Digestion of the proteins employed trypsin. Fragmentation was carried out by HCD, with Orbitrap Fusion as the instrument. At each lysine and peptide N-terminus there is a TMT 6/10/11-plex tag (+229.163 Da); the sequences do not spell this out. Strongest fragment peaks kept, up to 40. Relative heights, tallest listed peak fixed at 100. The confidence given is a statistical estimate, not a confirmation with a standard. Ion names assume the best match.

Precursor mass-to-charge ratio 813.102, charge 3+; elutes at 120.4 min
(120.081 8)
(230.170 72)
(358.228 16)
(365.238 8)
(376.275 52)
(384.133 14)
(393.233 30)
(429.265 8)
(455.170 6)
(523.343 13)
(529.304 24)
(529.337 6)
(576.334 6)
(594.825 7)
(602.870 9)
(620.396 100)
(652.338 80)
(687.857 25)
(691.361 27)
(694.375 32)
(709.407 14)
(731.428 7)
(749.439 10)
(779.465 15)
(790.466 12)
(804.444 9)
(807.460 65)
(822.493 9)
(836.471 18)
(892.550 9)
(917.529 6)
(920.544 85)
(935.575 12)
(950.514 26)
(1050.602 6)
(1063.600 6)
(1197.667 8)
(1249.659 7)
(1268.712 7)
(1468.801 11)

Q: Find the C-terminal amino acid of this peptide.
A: Lysine [K].

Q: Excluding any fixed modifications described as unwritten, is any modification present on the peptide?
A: Nope.

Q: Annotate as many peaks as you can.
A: [(620.396, "y3"), (920.544, "b6"), (652.338, "b9++"), (230.170, "whole tag"), (807.460, "b5"), (376.275, "y1"), (694.375, "b4"), (393.233, "b1"), (950.514, "y6"), (687.857, "b10++"), (529.304, "b7++"), (836.471, "y5"), (779.465, "a5"), (384.133, "internal HMD"), (523.343, "y2"), (749.439, "y4"), (892.550, "a6"), (120.081, "imm(F)"), (365.238, "a1"), (594.825, "b8++"), (1249.659, "y9"), (731.428, "y4-H2O"), (455.170, "internal HMDA"), (1063.600, "y7")]

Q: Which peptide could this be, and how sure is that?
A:
  YPFGLLHMDAINSEPFK: 99%

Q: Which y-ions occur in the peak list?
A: y1, y2, y3, y4, y5, y6, y7 and y9.